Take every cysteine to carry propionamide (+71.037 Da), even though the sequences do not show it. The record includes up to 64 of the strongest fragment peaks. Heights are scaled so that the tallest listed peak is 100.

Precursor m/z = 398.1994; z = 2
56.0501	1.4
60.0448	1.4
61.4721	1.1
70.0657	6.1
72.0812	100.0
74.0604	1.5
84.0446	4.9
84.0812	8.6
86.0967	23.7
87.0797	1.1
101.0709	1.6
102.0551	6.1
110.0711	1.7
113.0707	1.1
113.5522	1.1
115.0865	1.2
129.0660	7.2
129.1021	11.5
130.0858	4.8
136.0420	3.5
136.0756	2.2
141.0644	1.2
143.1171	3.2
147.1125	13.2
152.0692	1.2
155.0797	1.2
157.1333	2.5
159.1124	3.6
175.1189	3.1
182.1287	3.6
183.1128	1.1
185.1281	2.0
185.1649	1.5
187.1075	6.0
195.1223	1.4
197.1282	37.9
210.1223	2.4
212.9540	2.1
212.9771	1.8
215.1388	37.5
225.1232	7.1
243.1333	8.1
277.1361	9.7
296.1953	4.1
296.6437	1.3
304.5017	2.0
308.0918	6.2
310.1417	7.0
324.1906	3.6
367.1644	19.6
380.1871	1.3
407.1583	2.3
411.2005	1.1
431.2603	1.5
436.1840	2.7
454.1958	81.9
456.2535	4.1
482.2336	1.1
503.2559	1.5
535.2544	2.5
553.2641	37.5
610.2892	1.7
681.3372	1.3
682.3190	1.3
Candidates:
1. EIVSGM[Dioxidation]K [90%]
PTMs: dioxidation on M6; Formula: C32H58N8O13S; Monoisotopic mass: 794.3844 Da; Share of listed intensity explained: 77%; Backbone bonds with an ion: 5 of 6; Source protein: Rho GDP-dissociation inhibitor 1 (ARHGDIA, P19803); Protein positions: 121-127; Measured neutral mass: 794.384 Da
Matched peaks: immonium S 60.0448 | immonium V 72.0812 | immonium E-H2O 84.0446 | immonium K-NH3 84.0812 | immonium L/I 86.0967 | a1+ 102.0551 | y1-H2O+ 129.1021 | y1-NH3+ 130.0858 | y1+ 147.1125 | VS-CO internal 159.1124 | VS internal 187.1075 | a2+ 215.1388 | b2-H2O+ 225.1232 | b2+ 243.1333 | y5++ 277.1361 | SGM[Dioxidation] internal 308.0918 | y2+ 310.1417 | b3-H2O+ 324.1906 | y3+ 367.1644 | VSGM[Dioxidation] internal 407.1583 | y4-H2O+ 436.1840 | y4+ 454.1958 | y5-H2O+ 535.2544 | y5+ 553.2641

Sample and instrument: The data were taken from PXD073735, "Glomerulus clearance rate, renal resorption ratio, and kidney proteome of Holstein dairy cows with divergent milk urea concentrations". The sample material stems from Bos taurus. Sample details: strain: German Holstein; material: kidney cortex and medulla; medium: total mixed ration, 15% crude protein. The proteins underwent trypsin digestion. The data come from Q Exactive HF.